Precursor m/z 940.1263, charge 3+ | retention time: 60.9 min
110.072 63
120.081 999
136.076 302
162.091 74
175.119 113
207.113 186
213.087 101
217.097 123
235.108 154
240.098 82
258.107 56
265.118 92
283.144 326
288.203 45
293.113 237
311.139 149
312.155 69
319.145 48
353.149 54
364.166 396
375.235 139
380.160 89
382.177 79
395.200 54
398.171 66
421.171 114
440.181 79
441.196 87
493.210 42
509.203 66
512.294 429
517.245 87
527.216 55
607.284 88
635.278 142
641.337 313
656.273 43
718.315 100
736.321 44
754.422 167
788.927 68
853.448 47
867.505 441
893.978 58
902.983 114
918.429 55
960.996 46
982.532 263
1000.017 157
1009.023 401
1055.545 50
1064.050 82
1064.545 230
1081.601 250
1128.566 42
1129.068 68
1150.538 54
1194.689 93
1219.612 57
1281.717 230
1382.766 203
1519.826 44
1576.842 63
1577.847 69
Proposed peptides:
* FSFYEQPDVEGHTSIVDLIEHSIR, probability 99%
Calculated mass: 2817.3610 Da
Error: -1.4 ppm
Explained intensity: 90%
Cleavages seen: 19 of 23
From protein: Suppressor of cytokine signaling 6 (SOCS6, O14544)
Position in protein: 440-463
Protein's organism: Homo sapiens
Measured neutral mass: 2817.357 Da
Explained peaks: 110.072 [immonium H] | 120.081 [immonium F] | 136.076 [immonium Y] | 175.119 [y1] | 207.113 [a2] | 213.087 [internal PD] | 217.097 [b2-H2O] | 235.108 [b2] | 240.098 [internal EQ-H2O] | 258.107 [internal EQ] | 265.118 [internal YE-CO] | 283.144 [internal FY-CO] | 288.203 [y2] | 293.113 [internal YE] | 311.139 [internal FY] | 312.155 [internal PDV] | 364.166 [b3-H2O] | 375.235 [y3] | 380.160 [internal SFY-H2O] | 382.177 [b3] | 398.171 [internal SFY] | 421.171 [internal YEQ] | 440.181 [internal FYE] | 441.196 [internal PDVE] | 512.294 [y4] | 527.216 [internal SFYE] | 635.278 [internal PDVEGH] | 641.337 [y5] | 656.273 [b5-H2O] | 754.422 [y6] | 788.927 [y14²⁺] | 853.448 [y15²⁺] | 867.505 [y7] | 893.978 [y16-H2O²⁺] | 902.983 [y16²⁺] | 982.532 [y8] | 1000.017 [y18-H2O²⁺] | 1009.023 [y18²⁺] | 1064.050 [y19-H2O²⁺] | 1064.545 [y19-NH3²⁺] | 1081.601 [y9] | 1128.566 [y20-H2O²⁺] | 1129.068 [y20-NH3²⁺] | 1194.689 [y10] | 1281.717 [y11] | 1382.766 [y12] | 1519.826 [y13] | 1576.842 [y14] | 1577.847 [y14 iso1]

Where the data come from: The sample analysed here came from Homo sapiens. The proteins underwent trypsin digestion. Fragmentation used: HCD.